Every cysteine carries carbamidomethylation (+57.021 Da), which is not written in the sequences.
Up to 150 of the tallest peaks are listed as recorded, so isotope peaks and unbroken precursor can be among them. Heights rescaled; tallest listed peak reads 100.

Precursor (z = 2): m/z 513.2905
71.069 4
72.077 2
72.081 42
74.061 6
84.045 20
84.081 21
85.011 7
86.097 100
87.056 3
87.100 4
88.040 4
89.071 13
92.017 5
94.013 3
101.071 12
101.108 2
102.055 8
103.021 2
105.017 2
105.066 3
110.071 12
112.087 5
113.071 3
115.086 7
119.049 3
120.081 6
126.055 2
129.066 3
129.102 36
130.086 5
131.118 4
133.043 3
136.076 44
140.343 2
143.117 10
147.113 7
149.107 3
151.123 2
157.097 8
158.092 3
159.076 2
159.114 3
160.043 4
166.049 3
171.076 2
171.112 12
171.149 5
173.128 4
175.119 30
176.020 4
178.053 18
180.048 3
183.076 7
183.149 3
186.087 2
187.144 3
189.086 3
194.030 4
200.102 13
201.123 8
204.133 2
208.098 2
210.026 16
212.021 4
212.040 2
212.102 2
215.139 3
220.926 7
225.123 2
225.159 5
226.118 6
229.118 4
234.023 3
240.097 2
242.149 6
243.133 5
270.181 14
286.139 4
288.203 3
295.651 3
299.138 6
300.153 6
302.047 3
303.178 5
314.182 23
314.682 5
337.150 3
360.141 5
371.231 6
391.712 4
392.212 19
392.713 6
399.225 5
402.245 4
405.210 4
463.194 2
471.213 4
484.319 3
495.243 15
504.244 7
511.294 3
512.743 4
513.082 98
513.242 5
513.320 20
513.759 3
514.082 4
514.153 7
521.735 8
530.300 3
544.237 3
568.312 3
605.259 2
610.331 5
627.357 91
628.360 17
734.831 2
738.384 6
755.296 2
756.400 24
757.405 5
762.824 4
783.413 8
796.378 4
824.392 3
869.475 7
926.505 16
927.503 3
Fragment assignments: 86.097: imm L/I; 627.357: y5+; 72.081: imm V; 129.102: a2+; 175.119: y1+; 756.400: y6+; 314.182: y5++; 84.045: imm E-H2O; 628.360: y5+ 13C; 926.505: y8+; 270.181: b3+; 101.071: imm Q; 171.112: internal-GI; 143.117: internal-GI-CO; 102.055: imm E; 157.097: b2+; 869.475: y7+; 300.153: internal-GIE; 371.231: a4+; 738.384: y6-H2O+; 226.118: internal-PQ; 399.225: b4+; 112.087: imm R-NH3; 314.682: y5++ 13C; 757.405: y6+ 13C; 303.178: y2+; 243.133: internal-IE; 610.331: y5-NH3+; 402.245: y3+; 87.100: imm L/I 13C; 158.092: y1-NH3+; 215.139: internal-IE-CO; 530.300: y4+; 927.503: y8+ 13C; 225.123: internal-IE-H2O
Putative peptide: VGIEPQVQR (prob. 0.99)
Modified residues: none
Formula: C44H76N14O14
Protein: Serine protease SPPA, chloroplastic (SPPA, Q9C9C0)
Observed mass: 1024.566 Da

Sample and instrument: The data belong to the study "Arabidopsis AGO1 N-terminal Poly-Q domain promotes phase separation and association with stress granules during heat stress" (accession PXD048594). The sample derives from Arabidopsis thaliana. Recorded for this sample: material: seedlings, GFP immunoprecipitate. The proteins were cleaved with trypsin. Mass spectrometer used: Q Exactive Plus.